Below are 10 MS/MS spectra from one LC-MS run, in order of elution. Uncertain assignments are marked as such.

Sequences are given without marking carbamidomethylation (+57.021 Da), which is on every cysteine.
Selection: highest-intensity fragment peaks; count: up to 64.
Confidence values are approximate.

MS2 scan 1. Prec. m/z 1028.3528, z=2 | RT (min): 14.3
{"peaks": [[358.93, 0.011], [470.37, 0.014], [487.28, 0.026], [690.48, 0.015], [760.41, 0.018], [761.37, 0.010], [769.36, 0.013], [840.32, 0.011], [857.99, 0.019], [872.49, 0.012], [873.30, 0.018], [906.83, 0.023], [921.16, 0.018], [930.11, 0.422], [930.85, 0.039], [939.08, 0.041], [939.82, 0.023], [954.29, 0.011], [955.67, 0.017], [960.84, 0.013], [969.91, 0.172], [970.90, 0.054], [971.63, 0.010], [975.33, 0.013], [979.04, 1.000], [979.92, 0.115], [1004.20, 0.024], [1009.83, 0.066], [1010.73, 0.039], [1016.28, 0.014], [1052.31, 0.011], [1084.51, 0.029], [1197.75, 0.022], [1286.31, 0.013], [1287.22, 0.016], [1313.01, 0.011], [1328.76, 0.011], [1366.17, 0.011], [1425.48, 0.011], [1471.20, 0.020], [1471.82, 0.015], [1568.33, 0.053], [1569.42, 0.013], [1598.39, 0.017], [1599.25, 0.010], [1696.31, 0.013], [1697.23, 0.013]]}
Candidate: SGRQES(+79.97)DEDSDS(+79.97)DQPSR with an M+1 precursor
P(correct): 50%
Competing matches: S(+79.97)GRQESDEDSDS(+79.97)DQPSR with an M+1 precursor (15%); SGRQES(+79.97)DEDS(+79.97)DSDQPSR with an M+1 precursor (10%); none of these (25%)
Positional isomers that this scan does not fully resolve.
Fragment ions, assuming the first: y4 at 487.28 | y8-H3PO4 at 873.30 | y15-H3PO4(2+) at 906.83 | prec-H3PO4(2+) at 979.04 | b9 at 1084.51 | b13 at 1568.33 | b13 iso1 at 1569.42 | b14-H3PO4 at 1598.39 | b14-H3PO4 iso1 at 1599.25

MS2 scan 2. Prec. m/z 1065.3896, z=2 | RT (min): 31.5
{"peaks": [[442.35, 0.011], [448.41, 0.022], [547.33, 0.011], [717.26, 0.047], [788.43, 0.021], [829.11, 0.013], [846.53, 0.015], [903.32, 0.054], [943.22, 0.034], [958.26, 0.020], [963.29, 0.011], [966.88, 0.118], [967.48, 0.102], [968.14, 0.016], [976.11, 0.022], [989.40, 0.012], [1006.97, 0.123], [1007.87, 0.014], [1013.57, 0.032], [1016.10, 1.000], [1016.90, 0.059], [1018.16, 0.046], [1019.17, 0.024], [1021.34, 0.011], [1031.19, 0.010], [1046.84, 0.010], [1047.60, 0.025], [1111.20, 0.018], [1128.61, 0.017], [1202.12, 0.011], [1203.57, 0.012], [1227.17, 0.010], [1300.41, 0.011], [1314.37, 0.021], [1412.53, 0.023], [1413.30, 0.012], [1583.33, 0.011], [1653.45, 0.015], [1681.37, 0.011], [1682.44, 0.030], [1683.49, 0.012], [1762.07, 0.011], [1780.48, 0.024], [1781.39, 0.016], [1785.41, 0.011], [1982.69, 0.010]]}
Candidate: SRVVCDADDS(+79.97)DS(+79.97)DVVSDK with an M+1 precursor
P(correct): 99%
Fragment ions: y4 at 448.41 | b6 at 717.26 | b7 at 788.43 | b8 at 903.32 | prec-H3PO4(2+) at 1016.10 | b9 at 1018.16 | b9 iso1 at 1019.17 | b11 at 1300.41 | y12-H3PO4 at 1314.37 | y12 at 1412.53 | b15-H3PO4 at 1682.44 | b15-H3PO4 iso1 at 1683.49 | b15 at 1780.48 | b15 iso1 at 1781.39 | b17 at 1982.69

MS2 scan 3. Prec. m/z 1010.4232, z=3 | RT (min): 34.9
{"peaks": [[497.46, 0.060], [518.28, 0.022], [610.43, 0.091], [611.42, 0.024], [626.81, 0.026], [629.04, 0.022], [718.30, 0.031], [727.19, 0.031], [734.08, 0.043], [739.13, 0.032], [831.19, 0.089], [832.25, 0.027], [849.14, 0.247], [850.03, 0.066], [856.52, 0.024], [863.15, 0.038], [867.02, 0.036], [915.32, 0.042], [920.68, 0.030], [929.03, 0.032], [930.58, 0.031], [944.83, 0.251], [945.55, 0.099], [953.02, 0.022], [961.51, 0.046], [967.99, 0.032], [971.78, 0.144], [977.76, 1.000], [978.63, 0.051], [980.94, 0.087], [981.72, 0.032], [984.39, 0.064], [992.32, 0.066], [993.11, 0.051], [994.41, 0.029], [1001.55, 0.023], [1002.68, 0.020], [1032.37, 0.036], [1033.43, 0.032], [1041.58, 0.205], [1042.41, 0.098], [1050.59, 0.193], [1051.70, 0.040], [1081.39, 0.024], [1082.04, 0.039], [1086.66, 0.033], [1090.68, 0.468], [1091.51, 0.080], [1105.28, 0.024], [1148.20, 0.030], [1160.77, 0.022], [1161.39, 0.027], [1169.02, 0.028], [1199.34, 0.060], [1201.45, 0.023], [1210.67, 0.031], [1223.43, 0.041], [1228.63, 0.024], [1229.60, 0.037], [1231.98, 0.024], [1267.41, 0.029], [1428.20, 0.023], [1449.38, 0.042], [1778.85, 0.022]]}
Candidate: VSDSESEDPPRPQ(+0.98)AS(+79.97)DSES(+79.97)EELPKPR
P(correct): 30%
Competing matches: VSDSESEDPPRPQASDS(+79.97)ES(+79.97)EELPKPR with an M+1 precursor (25%); VSDSESEDPPRPQAS(+79.97)DSES(+79.97)EELPKPR with an M+1 precursor (15%); VSDSESEDPPRPQAS(+79.97)DS(+79.97)ESEELPKPR with an M+1 precursor (15%)
Fragment ions, assuming the first: y5 at 610.43 | y5 iso1 at 611.42 | y12-H3PO4(2+) at 718.30 | b7 at 734.08 | b8-H2O at 831.19 | b8 at 849.14 | b8 iso1 at 850.03 | y16-H3PO4(2+) or y25-H3PO4(3+) at 944.83 | y25-NH3(3+) or y25-H2O(3+) at 971.78 | prec-H3PO4(3+) at 977.76 | b19-H3PO4(2+) at 1032.37 | b19(2+) at 1081.39 | y18(2+) at 1090.68 | b21-H3PO4(2+) at 1161.39 | b11 at 1199.34 | b25(2+) at 1428.20

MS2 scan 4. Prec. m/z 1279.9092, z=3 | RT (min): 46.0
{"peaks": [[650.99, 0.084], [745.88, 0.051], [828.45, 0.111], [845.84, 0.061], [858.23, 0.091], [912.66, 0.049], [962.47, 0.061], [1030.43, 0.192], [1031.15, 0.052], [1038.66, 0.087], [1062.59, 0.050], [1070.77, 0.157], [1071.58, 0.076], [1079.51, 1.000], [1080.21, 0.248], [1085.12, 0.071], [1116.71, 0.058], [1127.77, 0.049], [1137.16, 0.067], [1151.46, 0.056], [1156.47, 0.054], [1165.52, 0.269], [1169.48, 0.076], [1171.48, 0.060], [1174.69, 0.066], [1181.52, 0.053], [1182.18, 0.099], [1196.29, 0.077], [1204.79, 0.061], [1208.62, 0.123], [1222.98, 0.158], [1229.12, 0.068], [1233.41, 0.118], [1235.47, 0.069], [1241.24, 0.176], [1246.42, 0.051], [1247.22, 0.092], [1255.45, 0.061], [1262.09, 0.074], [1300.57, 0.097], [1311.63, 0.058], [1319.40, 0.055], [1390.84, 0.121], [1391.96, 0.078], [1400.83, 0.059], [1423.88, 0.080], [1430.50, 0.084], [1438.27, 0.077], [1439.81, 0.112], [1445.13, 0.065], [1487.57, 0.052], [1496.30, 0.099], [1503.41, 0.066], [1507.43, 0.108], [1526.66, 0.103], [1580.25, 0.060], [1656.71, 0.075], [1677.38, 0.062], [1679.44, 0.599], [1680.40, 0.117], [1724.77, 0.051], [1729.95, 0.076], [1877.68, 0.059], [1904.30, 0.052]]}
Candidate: TADVSQMLLCSADDGDPHTS(+79.97)PEEPATSAGATVVGNKK with an M+1 precursor
P(correct): 70%
Competing matches: TADVSQMLLCSADDGDPHT(+79.97)SPEEPATSAGATVVGNKK with an M+1 precursor (10%); TADVSQMLLCSADDGDPHTSPEEPATS(+79.97)AGATVVGNKK with an M+1 precursor (5%); none of these (15%)
Positional isomers that this scan does not fully resolve.
Fragment ions, assuming the first: y14(2+) at 650.99 | y17(2+) at 828.45 | y19(2+) at 962.47 | y21-H3PO4(2+) at 1030.43 | y21-H2O(2+) or y21-NH3(2+) at 1070.77 | y21(2+) at 1079.51 | y22(2+) at 1137.16 | y23-H2O(2+) at 1156.47 | y23(2+) at 1165.52 | y24(2+) at 1222.98 | prec-H3PO4(3+) at 1247.22 | y14 at 1300.57 | y28-H3PO4(2+) at 1390.84 | y28-H2O(2+) at 1430.50 | y28(2+) at 1439.81 | y29(2+) at 1496.30 | b14 at 1507.43 | b16 at 1679.44 | b16 iso1 at 1680.40

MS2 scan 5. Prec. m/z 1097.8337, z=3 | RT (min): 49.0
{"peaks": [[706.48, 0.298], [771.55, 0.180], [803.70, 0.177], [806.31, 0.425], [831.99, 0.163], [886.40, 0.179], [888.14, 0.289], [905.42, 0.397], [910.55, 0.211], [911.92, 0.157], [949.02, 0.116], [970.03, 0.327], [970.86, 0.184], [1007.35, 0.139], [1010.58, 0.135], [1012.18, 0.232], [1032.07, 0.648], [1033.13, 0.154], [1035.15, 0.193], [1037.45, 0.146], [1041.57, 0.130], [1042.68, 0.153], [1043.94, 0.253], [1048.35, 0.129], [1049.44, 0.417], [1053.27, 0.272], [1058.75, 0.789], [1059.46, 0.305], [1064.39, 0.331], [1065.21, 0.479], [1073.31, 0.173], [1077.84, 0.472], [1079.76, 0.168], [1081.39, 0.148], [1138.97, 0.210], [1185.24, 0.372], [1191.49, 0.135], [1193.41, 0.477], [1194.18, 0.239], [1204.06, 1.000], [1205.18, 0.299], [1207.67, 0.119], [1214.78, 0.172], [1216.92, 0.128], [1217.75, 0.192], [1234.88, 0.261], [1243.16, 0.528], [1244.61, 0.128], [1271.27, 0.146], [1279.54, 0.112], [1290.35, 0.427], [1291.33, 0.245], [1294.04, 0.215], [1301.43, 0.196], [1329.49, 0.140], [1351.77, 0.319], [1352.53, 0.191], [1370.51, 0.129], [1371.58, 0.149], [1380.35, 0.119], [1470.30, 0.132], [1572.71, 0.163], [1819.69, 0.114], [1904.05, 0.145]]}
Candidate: RGSDELLSGSVLSS(+79.97)PNSNMSGMVVTANGNDSK with an M+1 precursor
P(correct): 55%
Competing matches: RGSDELLSGSVLS(+79.97)SPNSNMSGMVVTANGNDSK with an M+1 precursor (10%); RGSDELLS(+79.97)GSVLSSPNSNMSGMVVTANGNDSK with an M+1 precursor (10%); RGSDELLSGS(+79.97)VLSSPNSNMSGMVVTANGNDSK with an M+1 precursor (5%); none of these (20%)
Positional isomers that this scan does not fully resolve.
Fragment ions, assuming the first: b7 at 771.55 | y8 at 806.31 | y9 at 905.42 | y18(2+) at 911.92 | prec-H3PO4(3+) at 1065.21 | b23(2+) at 1193.41 | b12 at 1214.78 | y24(2+) at 1216.92 | b24(2+) at 1243.16 | b25-H3PO4(2+) at 1244.61 | y13 at 1279.54 | b25(2+) at 1294.04 | b26(2+) at 1329.49 | b31(2+) at 1572.71

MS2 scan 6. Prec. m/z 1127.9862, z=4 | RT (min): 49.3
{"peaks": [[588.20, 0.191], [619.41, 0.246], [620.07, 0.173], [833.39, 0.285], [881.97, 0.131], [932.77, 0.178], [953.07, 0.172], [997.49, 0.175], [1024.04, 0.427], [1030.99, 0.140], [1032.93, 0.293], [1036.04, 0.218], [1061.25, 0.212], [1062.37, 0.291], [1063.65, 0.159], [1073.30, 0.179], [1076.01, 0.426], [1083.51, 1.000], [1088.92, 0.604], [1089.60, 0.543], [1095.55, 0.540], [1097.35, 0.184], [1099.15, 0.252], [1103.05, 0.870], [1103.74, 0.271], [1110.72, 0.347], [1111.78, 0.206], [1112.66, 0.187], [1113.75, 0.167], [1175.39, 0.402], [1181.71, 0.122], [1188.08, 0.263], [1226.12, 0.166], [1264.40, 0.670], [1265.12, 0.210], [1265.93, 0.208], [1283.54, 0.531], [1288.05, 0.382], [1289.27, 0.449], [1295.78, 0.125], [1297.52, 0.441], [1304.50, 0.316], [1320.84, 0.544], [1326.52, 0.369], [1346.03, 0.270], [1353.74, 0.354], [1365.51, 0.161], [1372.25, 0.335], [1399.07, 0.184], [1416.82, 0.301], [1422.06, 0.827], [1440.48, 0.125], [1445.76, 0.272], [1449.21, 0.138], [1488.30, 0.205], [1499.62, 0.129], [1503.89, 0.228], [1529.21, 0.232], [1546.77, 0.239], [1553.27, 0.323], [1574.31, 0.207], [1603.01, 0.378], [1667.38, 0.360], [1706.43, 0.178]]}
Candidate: MENGVLGNALEGVHVEEEEGEKTEDES(+79.97)LVENNDNVDEEAR with an M+1 precursor
P(correct): 40%
Competing matches: MENGVLGNALEGVHVEEEEGEKT(+79.97)EDESLVENNDNVDEEAR with an M+1 precursor (25%); MEN(+0.98)GVLGNALEGVHVEEEEGEKTEDES(+79.97)LVENNDNVDEEAR (15%); none of these (20%)
Fragment ions, assuming the first: y10(2+) at 588.20 | y5 at 619.41 | y9 at 1061.25 | y10 at 1175.39 | b34(3+) at 1264.40 | y34(3+) at 1289.27 | b35(3+) at 1297.52 | y11 at 1304.50 | y23(2+) at 1365.51 | y38(3+) at 1416.82 | y25-H3PO4(2+) at 1445.76 | y13-NH3 at 1499.62 | b28(2+) at 1553.27 | b29(2+) at 1603.01 | b30(2+) at 1667.38 | y30-H3PO4(2+) at 1706.43

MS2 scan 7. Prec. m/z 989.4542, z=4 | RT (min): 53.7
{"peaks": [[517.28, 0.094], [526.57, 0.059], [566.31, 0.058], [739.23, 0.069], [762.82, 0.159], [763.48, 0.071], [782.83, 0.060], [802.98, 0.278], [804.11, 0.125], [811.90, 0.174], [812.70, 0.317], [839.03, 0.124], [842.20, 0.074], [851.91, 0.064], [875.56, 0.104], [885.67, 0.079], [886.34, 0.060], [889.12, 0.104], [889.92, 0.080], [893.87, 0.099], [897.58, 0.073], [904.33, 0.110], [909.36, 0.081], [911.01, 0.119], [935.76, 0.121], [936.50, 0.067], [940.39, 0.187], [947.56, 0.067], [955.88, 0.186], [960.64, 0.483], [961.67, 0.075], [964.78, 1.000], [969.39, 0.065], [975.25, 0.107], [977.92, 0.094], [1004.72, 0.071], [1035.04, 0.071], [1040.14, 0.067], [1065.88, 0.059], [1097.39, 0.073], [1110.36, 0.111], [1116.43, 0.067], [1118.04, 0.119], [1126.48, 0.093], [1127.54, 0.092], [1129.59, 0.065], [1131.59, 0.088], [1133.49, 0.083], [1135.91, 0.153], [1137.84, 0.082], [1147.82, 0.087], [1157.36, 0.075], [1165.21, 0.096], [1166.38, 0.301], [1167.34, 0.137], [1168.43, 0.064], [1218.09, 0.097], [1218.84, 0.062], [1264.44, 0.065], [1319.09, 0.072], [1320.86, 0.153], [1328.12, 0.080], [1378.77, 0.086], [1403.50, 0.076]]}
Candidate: SIASSVQSEPCSGMVSGIISPSDLPDS(+79.97)PGQTMPPSRSK with an M+1 precursor
P(correct): 30%
Competing matches: SIASSVQSEPCSGMVSGIISPSDLPDSPGQTMPPSRS(+79.97)K with an M+1 precursor (5%); none of these (65%)
Positional isomers that this scan does not fully resolve.
Fragment ions, assuming the first: a6 at 517.28 | y14(2+) at 782.83 | y17(2+) or y18-H3PO4(2+) at 940.39 | prec-H3PO4(4+) at 964.78 | b10-NH3 at 969.39 | y20-H3PO4(2+) at 1040.14 | y22-H2O(2+) at 1165.21 | b14-H2O at 1403.50

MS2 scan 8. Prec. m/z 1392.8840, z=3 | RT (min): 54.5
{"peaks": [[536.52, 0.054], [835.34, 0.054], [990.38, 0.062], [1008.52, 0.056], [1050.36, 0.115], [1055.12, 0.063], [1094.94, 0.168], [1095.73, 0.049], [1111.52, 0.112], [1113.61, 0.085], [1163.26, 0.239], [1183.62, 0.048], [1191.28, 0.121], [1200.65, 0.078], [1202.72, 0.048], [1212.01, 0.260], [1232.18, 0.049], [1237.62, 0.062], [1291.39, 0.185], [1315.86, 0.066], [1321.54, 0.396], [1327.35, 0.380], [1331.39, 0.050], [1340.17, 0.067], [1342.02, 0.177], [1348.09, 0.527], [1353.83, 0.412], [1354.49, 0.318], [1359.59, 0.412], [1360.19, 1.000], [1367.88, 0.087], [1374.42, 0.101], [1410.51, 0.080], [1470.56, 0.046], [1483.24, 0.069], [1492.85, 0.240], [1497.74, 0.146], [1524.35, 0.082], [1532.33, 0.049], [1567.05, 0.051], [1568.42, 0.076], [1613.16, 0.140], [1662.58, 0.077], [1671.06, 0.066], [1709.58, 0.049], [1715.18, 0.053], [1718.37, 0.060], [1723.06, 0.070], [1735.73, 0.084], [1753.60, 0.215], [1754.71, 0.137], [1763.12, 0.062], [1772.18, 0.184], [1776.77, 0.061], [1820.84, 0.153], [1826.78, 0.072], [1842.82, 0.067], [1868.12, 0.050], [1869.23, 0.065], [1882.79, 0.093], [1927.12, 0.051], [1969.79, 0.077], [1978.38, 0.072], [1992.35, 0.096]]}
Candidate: WKAEQSHEDS(+79.97)SS(+79.97)EDSDVETDGQASGGSDSGDWIFTIR with an M+1 precursor
P(correct): 15%
Competing matches: WKAEQSHEDS(+79.97)S(+79.97)SEDSDVETDGQASGGSDSGDWIFTIR with an M+1 precursor (15%); WKAEQSHEDSS(+79.97)S(+79.97)EDSDVETDGQASGGSDSGDWIFTIR with an M+1 precursor (15%); WKAEQSHEDS(+79.97)SSEDS(+79.97)DVETDGQASGGSDSGDWIFTIR with an M+1 precursor (10%); none of these (45%)
Positional isomers that this scan does not fully resolve.
Fragment ions, assuming the first: y4 at 536.52 | y6 at 835.34 | y20(2+) at 1050.36 | b18-H3PO4(2+) at 1055.12 | b9 at 1111.52 | b20-H3PO4(2+) at 1163.26 | y23(2+) at 1200.65 | b20(2+) at 1212.01 | b23-H3PO4(2+) or b35-NH3(3+) at 1291.39 | b23(2+) at 1340.17 | y12 at 1353.83 | prec-H3PO4(3+) at 1360.19 | b24-H2O(2+) at 1374.42 | y13 at 1410.51 | b28-H3PO4(2+) at 1492.85 | y14 at 1497.74 | y28-H2O(2+) at 1524.35 | b31(2+) at 1671.06 | y32-H3PO4(2+) at 1718.37 | y17-H2O at 1735.73 | y17 at 1753.60 | y17 iso1 at 1754.71 | b14 at 1776.77 | b33(2+) at 1820.84 | y19 at 1969.79 | b36-H2O(2+) at 1992.35

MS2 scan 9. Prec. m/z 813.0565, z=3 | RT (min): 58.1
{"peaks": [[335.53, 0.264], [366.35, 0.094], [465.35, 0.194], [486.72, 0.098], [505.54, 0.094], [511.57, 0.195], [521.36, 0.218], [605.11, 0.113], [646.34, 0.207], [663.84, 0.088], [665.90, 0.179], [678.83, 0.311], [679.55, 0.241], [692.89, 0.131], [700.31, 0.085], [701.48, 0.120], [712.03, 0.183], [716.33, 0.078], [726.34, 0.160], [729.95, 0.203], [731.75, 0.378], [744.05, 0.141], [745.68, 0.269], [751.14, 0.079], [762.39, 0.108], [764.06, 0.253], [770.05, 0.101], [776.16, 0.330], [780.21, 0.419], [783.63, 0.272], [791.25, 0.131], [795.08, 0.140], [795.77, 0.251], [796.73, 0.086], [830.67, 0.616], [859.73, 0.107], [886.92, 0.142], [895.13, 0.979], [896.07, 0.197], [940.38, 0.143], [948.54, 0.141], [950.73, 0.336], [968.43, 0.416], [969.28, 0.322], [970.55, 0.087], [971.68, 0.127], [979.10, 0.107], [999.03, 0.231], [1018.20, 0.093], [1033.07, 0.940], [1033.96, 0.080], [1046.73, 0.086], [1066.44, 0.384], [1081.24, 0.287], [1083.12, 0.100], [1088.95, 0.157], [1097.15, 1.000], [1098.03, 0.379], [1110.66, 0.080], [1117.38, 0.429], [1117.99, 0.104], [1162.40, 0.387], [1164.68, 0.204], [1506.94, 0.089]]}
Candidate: NVSQ(+0.98)SQMAKLNQQMAKMMDPR
P(correct): 25%
Competing matches: NVSQSQ(+0.98)MAKLNQQMAKMMDPR (20%); N(+0.98)VSQSQMAKLNQQMAKMMDPR (20%); none of these (35%)
Positional isomers that this scan does not fully resolve.
Fragment ions, assuming the first: b12(2+) at 665.90 | b13(2+) at 729.95 | y12(2+) at 731.75 | b7 at 776.16 | y13(2+) or b14(2+) at 795.77 | b16(2+) at 895.13 | y20(2+) at 1162.40

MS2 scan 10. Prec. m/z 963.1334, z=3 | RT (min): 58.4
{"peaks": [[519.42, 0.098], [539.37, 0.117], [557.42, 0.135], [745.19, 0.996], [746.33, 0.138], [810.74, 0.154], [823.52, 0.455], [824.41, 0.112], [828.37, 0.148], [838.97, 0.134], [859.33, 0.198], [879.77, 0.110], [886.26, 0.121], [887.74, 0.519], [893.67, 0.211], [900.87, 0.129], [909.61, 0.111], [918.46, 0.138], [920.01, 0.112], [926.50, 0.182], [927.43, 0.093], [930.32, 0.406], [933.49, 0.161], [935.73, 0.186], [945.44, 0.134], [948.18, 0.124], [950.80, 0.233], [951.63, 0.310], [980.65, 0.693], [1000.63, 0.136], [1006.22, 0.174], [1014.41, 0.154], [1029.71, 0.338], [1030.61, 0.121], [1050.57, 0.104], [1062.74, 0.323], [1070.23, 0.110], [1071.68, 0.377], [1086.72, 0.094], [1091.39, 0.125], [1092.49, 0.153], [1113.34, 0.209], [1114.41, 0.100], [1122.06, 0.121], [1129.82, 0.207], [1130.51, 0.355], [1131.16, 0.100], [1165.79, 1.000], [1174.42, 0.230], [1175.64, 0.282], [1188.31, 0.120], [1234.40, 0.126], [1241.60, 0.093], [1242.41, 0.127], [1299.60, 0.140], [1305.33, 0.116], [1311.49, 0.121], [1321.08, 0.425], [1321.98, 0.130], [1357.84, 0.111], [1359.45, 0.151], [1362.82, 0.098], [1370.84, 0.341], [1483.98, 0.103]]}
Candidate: VDENVASLVWKPWGDVMTNPETQDR with an M+1 precursor
P(correct): 99%
Fragment ions: y6 at 745.19 | y6 iso1 at 746.33 | y14(2+) at 823.52 | b8 at 828.37 | y7 at 859.33 | y15(2+) at 887.74 | y16(2+) at 980.65 | b18(2+) at 1014.41 | y17(2+) at 1029.71 | b19(2+) at 1071.68 | y18(2+) at 1086.72 | y9 at 1091.39 | b10 at 1113.34 | b10 iso1 at 1114.41 | y19(2+) at 1130.51 | y20(2+) at 1165.79 | b21-H2O(2+) at 1175.64 | b11 at 1241.60 | y11 at 1305.33

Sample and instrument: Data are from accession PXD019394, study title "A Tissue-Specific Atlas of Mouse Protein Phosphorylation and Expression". The sample was prepared from Mus musculus. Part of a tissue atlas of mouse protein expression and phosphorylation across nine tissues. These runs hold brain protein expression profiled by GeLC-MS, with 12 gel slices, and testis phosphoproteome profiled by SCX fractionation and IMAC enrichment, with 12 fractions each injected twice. Sample conditions: run type: fraction series; material: testis; extract: phosphopeptides, SCX-IMAC enrichment; fraction: 9. Peptides were generated by digestion with trypsin. Acquisition: CID on LTQ Orbitrap. The fragment scans are low resolution (about ±0.5 m/z).